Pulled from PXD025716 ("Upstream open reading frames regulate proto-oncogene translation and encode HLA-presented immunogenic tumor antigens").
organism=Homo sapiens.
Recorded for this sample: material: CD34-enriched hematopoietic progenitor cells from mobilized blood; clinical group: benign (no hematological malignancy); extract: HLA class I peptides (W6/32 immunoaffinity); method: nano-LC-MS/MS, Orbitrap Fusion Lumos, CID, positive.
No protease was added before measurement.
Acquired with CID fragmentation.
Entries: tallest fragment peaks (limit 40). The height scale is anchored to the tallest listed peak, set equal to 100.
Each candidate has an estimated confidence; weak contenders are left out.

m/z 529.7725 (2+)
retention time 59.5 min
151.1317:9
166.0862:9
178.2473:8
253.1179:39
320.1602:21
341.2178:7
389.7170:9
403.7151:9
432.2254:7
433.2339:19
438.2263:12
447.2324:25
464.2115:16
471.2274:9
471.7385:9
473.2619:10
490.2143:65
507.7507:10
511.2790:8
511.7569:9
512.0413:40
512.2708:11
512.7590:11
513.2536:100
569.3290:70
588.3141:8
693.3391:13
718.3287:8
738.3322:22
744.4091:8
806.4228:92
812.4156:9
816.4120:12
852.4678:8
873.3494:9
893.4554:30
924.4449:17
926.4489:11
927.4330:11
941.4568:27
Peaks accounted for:
m/z 341.2178: b3+
m/z 490.2143: y4+
m/z 569.3290: b5+
m/z 718.3287: y6+
m/z 812.4156: b7+
m/z 941.4568: b8+
Suggested sequence: NLIEVNEEV, very likely, 90% / LERM(+15.99)FLSF, long shot, 5%
Different peptides fit this precursor.
Mods: none; Elemental formula: C45H75N11O18; Theoretical neutral mass: 1057.5292 Da; Cleavages seen: 4 of 8; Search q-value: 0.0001; Protein match: Vacuolar fusion protein CCZ1 homolog (CCZ1, P86791); Protein positions: 459-467; Organism: Homo sapiens; Precursor neutral mass: 1057.530 Da